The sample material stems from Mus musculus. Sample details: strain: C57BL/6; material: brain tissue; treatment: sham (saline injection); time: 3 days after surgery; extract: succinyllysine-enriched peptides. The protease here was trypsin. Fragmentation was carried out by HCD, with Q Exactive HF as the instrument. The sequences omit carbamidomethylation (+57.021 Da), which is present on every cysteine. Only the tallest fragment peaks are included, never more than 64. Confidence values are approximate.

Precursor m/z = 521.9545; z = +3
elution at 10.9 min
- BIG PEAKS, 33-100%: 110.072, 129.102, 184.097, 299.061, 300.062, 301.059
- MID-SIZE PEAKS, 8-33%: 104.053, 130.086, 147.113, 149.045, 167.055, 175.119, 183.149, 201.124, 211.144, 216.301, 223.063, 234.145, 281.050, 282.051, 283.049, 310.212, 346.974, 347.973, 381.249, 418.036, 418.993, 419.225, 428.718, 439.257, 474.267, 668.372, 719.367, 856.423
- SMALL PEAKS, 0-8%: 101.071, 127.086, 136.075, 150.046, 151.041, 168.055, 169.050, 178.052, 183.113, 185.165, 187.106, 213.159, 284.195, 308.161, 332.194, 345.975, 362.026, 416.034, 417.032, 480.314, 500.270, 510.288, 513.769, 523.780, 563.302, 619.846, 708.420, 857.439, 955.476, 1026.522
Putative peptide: K[Succinyl]PLVAVHSNVSGQK
P(correct): 0.99
Modifications: succinylation on K1 | Precursor error: +0.0 ppm | Share of listed intensity explained: 35% | Residues whose order the peaks leave open: A5-V6, S8-N9, G12-Q13
Fragment ions:
147.113  y1
332.194  y3
419.225  y4
719.367  y7
856.423  y8
428.718  y8^2
1026.522  y10
513.769  y10^2
563.302  y11^2
619.846  y12^2
668.372  y13^2
439.257  b3
708.420  b6
523.780  b9^2
129.102  y1-H2O
130.086  y1-NH3
308.161  b2-H2O
201.124  a1
284.195  int(LVA)
310.212  int(PLV)
381.249  int(PLVA)
480.314  int(PLVAV)
101.071  immonium Q
110.072  immonium H